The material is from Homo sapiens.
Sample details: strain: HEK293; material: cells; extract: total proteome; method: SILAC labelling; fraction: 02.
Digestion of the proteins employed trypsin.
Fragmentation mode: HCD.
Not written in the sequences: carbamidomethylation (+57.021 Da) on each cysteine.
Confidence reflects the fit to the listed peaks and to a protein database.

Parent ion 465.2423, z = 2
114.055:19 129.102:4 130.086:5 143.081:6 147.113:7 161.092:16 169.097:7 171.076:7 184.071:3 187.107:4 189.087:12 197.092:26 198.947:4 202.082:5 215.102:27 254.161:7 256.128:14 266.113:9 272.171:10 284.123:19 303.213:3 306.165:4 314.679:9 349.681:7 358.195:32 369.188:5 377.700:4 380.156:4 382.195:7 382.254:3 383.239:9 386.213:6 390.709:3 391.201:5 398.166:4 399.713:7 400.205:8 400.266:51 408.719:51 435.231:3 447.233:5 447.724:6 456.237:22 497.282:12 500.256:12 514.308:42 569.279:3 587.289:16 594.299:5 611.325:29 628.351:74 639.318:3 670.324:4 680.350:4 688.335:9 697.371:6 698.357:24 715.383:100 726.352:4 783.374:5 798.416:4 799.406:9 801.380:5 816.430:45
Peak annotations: 114.055 [b1], 129.102 [y1-H2O], 130.086 [y1-NH3], 147.113 [y1], 161.092 [internal-TS-CO], 171.076 [internal-TS-H2O], 184.071 [internal-SN-H2O], 187.107 [a2], 189.087 [internal-TS], 197.092 [b2-H2O], 202.082 [internal-SN], 215.102 [b2], 254.161 [internal-PR], 284.123 [b3-H2O], 303.213 [y2], 306.165 [y5-NH3^2+], 314.679 [y5^2+], 349.681 [y6-NH3^2+], 358.195 [y6^2+], 382.254 [y3-H2O], 383.239 [y3-NH3], 398.166 [b4-H2O], 399.713 [y7-H2O^2+], 400.205 [y7-NH3^2+], 400.266 [y3], 408.719 [y7^2+], 456.237 [precursor-H2O^2+], 497.282 [y4-NH3], 514.308 [y4], 611.325 [y5-NH3], 628.351 [y5], 697.371 [y6-H2O], 698.357 [y6-NH3], 715.383 [y6], 783.374 [b7], 798.416 [y7-H2O], 799.406 [y7-NH3], 816.430 [y7]
Rank 1: (ac)-ATSNNPRK
Chance of being right: 99%
Modified residues: acetylation on the N-terminus | Formula: C37H64N14O14 | Intensity explained: 82% | Taxon: Homo sapiens | Residues whose order the peaks leave open: none